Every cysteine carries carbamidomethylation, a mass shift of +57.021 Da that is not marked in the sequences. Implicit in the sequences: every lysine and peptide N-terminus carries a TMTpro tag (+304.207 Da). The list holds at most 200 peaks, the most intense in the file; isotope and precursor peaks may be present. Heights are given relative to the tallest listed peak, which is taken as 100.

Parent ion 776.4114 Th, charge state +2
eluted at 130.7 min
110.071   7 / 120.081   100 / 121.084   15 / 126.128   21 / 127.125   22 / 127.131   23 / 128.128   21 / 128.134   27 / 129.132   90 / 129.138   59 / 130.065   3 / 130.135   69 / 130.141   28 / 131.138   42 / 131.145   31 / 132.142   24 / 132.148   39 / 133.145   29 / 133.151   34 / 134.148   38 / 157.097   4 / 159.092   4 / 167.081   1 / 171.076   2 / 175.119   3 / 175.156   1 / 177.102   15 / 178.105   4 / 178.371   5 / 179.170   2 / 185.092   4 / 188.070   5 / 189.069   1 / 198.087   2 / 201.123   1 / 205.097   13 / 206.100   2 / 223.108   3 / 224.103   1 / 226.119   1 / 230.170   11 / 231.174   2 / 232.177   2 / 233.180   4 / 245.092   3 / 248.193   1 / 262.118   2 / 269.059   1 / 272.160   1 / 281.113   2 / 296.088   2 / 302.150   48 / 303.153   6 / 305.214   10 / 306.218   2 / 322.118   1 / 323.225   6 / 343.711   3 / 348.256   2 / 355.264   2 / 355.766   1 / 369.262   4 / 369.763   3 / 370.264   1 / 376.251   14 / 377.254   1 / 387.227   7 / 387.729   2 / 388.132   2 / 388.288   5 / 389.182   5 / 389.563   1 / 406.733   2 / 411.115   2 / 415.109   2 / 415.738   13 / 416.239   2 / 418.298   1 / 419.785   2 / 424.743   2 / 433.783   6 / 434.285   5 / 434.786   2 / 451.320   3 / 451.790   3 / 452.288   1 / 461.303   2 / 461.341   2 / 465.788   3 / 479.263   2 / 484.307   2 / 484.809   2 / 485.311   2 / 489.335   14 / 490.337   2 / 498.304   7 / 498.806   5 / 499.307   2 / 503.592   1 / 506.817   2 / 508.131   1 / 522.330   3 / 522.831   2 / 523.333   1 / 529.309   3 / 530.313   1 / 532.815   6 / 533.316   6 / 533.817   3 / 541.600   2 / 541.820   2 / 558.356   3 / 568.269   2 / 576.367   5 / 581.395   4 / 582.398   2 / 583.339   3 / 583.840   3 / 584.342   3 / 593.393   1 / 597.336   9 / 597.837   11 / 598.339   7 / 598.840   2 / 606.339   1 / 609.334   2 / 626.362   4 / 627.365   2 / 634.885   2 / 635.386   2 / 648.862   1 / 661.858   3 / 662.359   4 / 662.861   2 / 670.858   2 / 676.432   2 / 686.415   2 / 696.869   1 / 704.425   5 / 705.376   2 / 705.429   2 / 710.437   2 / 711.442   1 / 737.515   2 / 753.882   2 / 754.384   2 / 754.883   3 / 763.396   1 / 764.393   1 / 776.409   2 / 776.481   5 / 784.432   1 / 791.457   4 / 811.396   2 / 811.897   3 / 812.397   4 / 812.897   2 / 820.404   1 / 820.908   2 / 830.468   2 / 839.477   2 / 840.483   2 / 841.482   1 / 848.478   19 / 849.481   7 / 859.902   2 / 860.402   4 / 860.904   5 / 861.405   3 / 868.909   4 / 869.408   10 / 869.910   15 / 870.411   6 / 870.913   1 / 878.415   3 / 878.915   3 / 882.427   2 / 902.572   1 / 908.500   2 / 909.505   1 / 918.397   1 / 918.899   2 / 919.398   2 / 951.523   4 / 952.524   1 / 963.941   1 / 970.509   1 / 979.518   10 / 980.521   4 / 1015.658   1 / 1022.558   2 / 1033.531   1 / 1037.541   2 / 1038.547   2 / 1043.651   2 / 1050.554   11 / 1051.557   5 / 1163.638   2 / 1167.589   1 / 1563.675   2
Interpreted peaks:
ion	m/z
y1 +W	205.097
y2 +P	302.150
y3 +S	389.182
b1 +A	376.251
b2 +I	489.335
b3 +S	576.367
b4 +Q	704.425
b5 +S	791.457
b6 +G	848.478
b7 +M	979.518
b8 +A	1050.554
b9 +L	1163.638
b3-H2O	558.356
b4-H2O	686.415
b6-H2O	830.468
b8-NH3	1033.531
a1	348.256
a2	461.341
a4	676.432
a7	951.523
a8	1022.558
precursor++	776.409
int(ALS)	272.160
imm. W	159.092
intact tag	305.214
reporter ion	126.128
reporter ion	127.125
reporter ion	127.131
reporter ion	128.128
reporter ion	128.134
reporter ion	129.132
reporter ion	129.138
reporter ion	130.135
reporter ion	130.141
reporter ion	131.138
reporter ion	131.145
reporter ion	132.142
reporter ion	132.148
reporter ion	133.145
reporter ion	133.151
reporter ion	134.148
y1 13C	206.100
y2 13C	303.153
intact tag 13C	306.218
b1 13C	377.254
b2 13C	490.337
b4 13C	705.429
b6 13C	849.481
a7 13C	952.524
b7 13C	980.521
b8 13C	1051.557
Peptide: AISQSGMALSPW
Estimated confidence: 0.99
Other possibilities: none found
PTMs: only the fixed ones
Formula: C63[13C]7H111N15[15N]2O20S
Calculated monoisotopic mass: 1550.8088 Da
Protein match: Bile salt-activated lipase (Cel, Q64285)
Taxon: Mus musculus
Peptide ends: one end was not made by the enzyme

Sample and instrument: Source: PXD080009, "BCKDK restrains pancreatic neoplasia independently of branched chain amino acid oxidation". Taxon: Mus musculus. The sample: material: pancreas tissue; extract: phosphopeptide enrichment (Fe-NTA). The proteins underwent trypsin digestion. Measured on Orbitrap Fusion Lumos (HCD).